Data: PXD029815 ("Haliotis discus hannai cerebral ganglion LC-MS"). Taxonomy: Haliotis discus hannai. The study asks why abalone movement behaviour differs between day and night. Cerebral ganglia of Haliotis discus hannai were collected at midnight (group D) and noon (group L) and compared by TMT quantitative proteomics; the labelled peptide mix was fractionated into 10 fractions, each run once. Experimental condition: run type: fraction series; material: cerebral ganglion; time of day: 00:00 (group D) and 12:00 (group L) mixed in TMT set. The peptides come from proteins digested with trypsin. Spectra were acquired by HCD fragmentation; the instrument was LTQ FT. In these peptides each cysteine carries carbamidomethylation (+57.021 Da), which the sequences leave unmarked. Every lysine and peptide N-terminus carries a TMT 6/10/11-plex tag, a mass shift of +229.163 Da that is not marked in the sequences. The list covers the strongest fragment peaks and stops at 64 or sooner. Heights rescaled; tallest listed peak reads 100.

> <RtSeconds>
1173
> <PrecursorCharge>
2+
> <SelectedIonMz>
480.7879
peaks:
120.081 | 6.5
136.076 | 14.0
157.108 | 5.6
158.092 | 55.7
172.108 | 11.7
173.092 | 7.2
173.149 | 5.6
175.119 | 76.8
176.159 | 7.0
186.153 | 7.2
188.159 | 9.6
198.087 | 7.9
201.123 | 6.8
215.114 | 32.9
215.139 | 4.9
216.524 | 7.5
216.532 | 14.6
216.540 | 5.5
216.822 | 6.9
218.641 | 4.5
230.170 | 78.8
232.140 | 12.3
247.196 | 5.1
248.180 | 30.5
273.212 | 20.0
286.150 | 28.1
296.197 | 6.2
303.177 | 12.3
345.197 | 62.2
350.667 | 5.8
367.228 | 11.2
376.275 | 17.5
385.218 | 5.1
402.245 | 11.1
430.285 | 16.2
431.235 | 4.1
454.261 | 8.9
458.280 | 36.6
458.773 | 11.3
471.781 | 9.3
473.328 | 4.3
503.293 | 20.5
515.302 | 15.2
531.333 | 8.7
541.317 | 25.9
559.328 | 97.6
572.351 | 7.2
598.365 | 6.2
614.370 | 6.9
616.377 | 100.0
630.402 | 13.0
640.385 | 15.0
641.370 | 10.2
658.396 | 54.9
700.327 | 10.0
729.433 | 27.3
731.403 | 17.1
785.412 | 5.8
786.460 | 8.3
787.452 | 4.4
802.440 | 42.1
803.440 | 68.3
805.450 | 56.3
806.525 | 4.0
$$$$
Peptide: DLASLGR
Confidence in the match: 65%
Precursor neutral mass: 959.561 Da
Interpreted peaks:
m/z 616.38: y6
m/z 230.17: cleaved tag
m/z 175.12: y1
m/z 345.20: b1
m/z 158.09: y1-NH3
m/z 458.28: b2
m/z 215.11: y2-NH3
m/z 729.43: b5
m/z 503.29: y5
m/z 430.29: a2
m/z 232.14: y2
m/z 471.78: prec-H2O++
m/z 786.46: b6
m/z 598.37: y6-H2O
m/z 157.11: y1-H2O